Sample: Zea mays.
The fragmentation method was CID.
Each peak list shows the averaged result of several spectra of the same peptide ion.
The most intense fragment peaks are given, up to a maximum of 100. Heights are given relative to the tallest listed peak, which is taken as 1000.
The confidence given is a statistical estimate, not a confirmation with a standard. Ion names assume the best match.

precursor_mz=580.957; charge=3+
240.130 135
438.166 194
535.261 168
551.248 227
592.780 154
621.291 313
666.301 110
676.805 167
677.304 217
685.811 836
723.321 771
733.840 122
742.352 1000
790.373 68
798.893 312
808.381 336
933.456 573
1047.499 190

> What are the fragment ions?
m/z 240.130: b3-H2O
m/z 438.166: EGHN internal
m/z 535.261: y4
m/z 592.780: y10^2
m/z 621.291: y11^2
m/z 666.301: y5
m/z 676.805: y12-H2O^2
m/z 677.304: y12-NH3^2
m/z 685.811: y12^2
m/z 723.321: y6
m/z 733.840: y13-NH3^2
m/z 742.352: y13^2
m/z 790.373: b8-H2O
m/z 798.893: y14^2
m/z 808.381: b8
m/z 933.456: y8
m/z 1047.499: y9

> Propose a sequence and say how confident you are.
#1 GSLIEGHNPLGMWAMK (0.99)

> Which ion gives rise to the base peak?
m/z 742.352 corresponds to y13^2, i.e. the last 13 residues (IEGHNPLGMWAMK), charge 2+.